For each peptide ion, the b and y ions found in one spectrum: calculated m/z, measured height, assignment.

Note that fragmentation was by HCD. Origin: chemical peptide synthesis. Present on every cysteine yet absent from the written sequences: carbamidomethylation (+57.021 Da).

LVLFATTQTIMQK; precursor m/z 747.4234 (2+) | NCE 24
1021.535	100% y9
1168.603	95% y10
213.160	92% b2
950.498	72% y8
1281.687	62% y11
326.244	57% b3
641.347	56% y11++
406.212	40% y3
849.450	32% y7
748.402	21% y6
620.344	20% y5
544.349	17% b5
473.312	13% b4
147.113	12% y1
519.296	12% y4
275.171	11% y2
584.805	10% y10++
1088.635	7% b10
690.881	5% y12++
511.271	4% y9++
874.503	4% b8
975.551	4% b9
645.397	3% b6

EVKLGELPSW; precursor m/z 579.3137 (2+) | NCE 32
389.182	100% y3
205.097	71% y1
292.129	66% y2
769.445	35% b7
929.509	26% y8
656.361	16% b6
953.530	15% b9
470.297	14% b4
502.266	11% y4
229.118	5% b2

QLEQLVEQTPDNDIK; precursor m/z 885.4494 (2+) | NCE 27
1059.495	100% y9
701.346	92% y6
1158.564	68% y10
802.394	47% y7
371.193	33% b3
1271.648	27% y11
242.150	26% b2
930.453	26% y8
612.335	24% b5
711.404	22% b6
260.197	18% y2
499.251	18% b4
489.267	12% y4
1069.552	12% b9
1528.749	12% y13
147.113	11% y1
1399.706	11% y12
840.446	9% b7
968.505	8% b8
375.224	6% y3
604.294	4% y5
700.357	3% y12++

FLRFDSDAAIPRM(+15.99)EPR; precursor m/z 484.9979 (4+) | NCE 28
493.266	100% y8++
401.214	98% y3
528.785	70% y9++
272.172	65% y2
597.305	46% y15+++
457.747	45% y7++
559.611	42% y14+++
441.211	34% b7++
586.298	29% y10++
340.182	24% b5++
881.415	16% b7
261.160	11% b2
629.814	11% y11++
383.698	10% b6++
476.730	10% b8++
679.356	10% b5
417.261	7% b3
1023.489	7% b9
352.859	5% y9+++
766.388	5% b6
267.806	4% y6+++
305.501	4% y7+++
420.212	4% y11+++
952.452	4% b8
175.119	3% y1
209.134	3% b3++
391.201	2% y10+++
512.248	2% b9++
564.329	2% b4
687.328	2% y12++
760.862	1% y13++

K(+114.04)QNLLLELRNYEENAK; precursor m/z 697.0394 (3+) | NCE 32
859.957	100% y14++
746.394	36% y12++
923.987	30% y15++
568.788	26% y9++
802.936	26% y13++
689.852	25% y11++
147.113	19% y1
218.150	15% y2
633.310	13% y10++
332.193	11% y3
371.204	11% b2
461.235	9% y4
1265.612	7% y10
1378.696	7% y11
711.415	6% b5
1136.569	6% y9
598.331	5% b4
814.941	4% b12++
1491.780	4% y12
485.247	3% b3

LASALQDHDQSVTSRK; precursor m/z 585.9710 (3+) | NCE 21
786.392	100% y14++
185.128	26% b2
707.358	17% y12++
821.911	17% y15++
650.816	13% y11++
742.876	9% y13++

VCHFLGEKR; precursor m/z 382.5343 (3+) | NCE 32
749.430	100% y6
489.278	71% y4
602.362	69% y5
303.214	62% y2
175.119	58% y1
443.748	36% y7++
397.165	21% b3
523.764	20% y8++
432.257	7% y3
245.143	3% y4++
260.106	3% b2
301.685	3% y5++
544.234	3% b4
886.489	2% y7

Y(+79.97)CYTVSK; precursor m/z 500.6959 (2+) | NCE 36
234.145	100% y2
597.324	39% y5
434.261	33% y4
333.213	32% y3
147.113	24% y1
404.068	22% b2
757.355	16% y6
567.131	4% b3
379.181	2% y6++
668.179	2% b4

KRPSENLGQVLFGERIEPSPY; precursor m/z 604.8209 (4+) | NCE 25
279.134	100% y2
713.383	74% b19+++
611.849	32% b11++
652.022	32% b17+++
555.307	31% b10++
977.529	19% b17++
505.773	16% b9++
685.383	16% b12++
182.081	13% y1
684.373	7% b18+++
913.008	5% b16++
463.219	4% y4
413.233	3% b7++
571.313	3% b15+++
609.008	3% b16+++
441.743	2% b8++
712.374	2% b6
778.415	2% b14++
882.479	2% b8
366.166	1% y3
856.466	1% b15++
1010.538	1% b9